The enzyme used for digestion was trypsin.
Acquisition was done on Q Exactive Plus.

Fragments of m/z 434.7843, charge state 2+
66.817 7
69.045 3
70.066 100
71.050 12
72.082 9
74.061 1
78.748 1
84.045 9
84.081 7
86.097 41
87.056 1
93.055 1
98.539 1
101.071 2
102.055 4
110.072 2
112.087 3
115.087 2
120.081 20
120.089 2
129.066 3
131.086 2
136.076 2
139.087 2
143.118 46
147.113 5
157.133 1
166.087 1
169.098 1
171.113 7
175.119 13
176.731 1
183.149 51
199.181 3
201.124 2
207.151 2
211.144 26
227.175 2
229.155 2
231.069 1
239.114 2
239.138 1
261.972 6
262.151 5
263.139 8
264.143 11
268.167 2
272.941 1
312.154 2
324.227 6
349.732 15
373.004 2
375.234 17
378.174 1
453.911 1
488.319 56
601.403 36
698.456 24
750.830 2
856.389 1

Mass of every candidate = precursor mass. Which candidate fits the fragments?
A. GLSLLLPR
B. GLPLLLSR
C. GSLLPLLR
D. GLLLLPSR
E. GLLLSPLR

(B)

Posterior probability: 0.99
Marked peaks:
m/z 175.119: y1+
m/z 262.151: y2+
m/z 375.234: y3+
m/z 488.319: y4+
m/z 601.403: y5+
m/z 698.456: y6+
m/z 349.732: y6++
m/z 171.113: b2+
m/z 268.167: b3+
m/z 143.118: a2+
m/z 183.149: int(LP-CO)
m/z 199.181: int(LL-CO)
m/z 201.124: int(LS)
m/z 211.144: int(LP)
m/z 227.175: int(LL)
m/z 324.227: int(LPL)
m/z 70.066: immonium P
m/z 86.097: immonium L/I
m/z 112.087: immonium R-NH3